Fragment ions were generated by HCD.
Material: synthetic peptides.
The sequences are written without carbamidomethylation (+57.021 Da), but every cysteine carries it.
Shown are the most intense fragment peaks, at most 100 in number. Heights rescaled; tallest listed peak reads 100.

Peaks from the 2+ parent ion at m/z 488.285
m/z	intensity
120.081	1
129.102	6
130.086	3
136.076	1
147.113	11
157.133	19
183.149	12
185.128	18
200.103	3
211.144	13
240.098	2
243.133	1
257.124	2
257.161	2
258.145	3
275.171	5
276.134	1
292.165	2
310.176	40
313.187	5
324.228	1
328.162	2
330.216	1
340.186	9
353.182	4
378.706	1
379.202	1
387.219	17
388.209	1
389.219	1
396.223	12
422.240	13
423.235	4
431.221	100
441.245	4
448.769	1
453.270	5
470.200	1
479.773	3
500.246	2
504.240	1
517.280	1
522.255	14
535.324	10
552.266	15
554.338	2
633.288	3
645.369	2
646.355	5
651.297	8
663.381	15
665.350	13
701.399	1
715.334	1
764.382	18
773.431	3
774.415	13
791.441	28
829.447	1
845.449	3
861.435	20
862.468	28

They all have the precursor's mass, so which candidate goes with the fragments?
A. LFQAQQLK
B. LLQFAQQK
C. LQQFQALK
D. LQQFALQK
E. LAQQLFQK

It's E: LAQQLFQK.

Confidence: almost certain
Explained peaks: [(791.441, "y6"), (157.133, "a2"), (185.128, "b2"), (663.381, "y5"), (422.240, "y3"), (774.415, "y6-17"), (396.223, "y6(2+)"), (147.113, "y1"), (535.324, "y4"), (129.102, "y1-18"), (275.171, "y2"), (646.355, "y5-17"), (313.187, "b3"), (423.235, "b4-18"), (441.245, "b4"), (479.773, "parent-17(2+)"), (258.145, "y2-17"), (130.086, "y1-17"), (845.449, "y7-17"), (257.161, "y2-18"), (328.162, "internal AQQ"), (517.280, "internal QQLF"), (701.399, "b6"), (389.219, "internal QLF"), (120.081, "imm F")]
Another precursor seems to contribute: IPLEPDYK (2+, m/z 487.76): b2 211.144, y2 310.176, b3 324.228, b4 453.270, y4 522.255, y5 651.297, b6 665.350, y6 764.382, y7 861.435